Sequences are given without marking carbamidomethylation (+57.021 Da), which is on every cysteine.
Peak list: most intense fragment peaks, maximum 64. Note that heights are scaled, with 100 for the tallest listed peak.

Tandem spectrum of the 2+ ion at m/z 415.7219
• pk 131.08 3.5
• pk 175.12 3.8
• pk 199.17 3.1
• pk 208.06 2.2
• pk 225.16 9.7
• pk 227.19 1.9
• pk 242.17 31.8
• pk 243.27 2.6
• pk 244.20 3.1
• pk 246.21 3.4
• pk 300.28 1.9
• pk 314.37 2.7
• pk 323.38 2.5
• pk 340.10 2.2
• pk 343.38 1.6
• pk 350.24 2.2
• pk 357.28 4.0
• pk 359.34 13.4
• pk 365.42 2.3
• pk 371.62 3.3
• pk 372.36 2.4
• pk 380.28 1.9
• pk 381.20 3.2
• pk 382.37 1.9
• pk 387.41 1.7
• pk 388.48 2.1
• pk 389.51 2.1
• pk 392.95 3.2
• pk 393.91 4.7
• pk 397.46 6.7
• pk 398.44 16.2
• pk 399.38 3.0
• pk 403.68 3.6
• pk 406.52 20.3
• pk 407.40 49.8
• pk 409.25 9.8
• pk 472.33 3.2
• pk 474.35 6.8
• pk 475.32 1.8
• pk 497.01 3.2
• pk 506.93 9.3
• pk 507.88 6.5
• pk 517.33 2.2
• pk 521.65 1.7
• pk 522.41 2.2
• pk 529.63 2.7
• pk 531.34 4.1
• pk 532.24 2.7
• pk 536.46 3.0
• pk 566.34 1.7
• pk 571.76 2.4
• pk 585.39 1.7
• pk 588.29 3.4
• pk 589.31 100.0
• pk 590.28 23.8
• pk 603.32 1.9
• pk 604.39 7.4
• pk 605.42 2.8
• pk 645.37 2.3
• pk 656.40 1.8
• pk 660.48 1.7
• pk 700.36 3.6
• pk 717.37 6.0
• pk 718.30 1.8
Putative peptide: LQDDIAR (prob. 0.90)
Mods: none | Precursor mass error: -0.2 ppm | Backbone bonds with an ion: 6 of 6 | Neutral mass: 829.429 Da | Order taken from the database: none
Labelled peaks:
mz,ion
175.12,y1
225.16,b2-NH3
242.17,b2
246.21,y2
340.10,b3-NH3
357.28,b3
359.34,y3 or y6 2+
406.52,parent-H2O 2+
472.33,b4
474.35,y4
475.32,y4 iso1
589.31,y5
590.28,y5 iso1
656.40,b6
700.36,y6-NH3
717.37,y6
718.30,y6 iso1

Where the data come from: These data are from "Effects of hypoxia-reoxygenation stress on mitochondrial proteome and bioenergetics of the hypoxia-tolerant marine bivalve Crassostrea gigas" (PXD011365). Sample origin: Magallana gigas. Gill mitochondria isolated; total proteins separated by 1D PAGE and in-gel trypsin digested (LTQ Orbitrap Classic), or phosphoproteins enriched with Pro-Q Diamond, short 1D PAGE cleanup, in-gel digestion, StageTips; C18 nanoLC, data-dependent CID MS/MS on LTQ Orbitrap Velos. Sample conditions: material: gill mitochondria; extract: phosphoprotein-enriched mitochondrial proteins. The enzyme used for digestion was trypsin. Fragment m/z values are accurate only to about 0.5.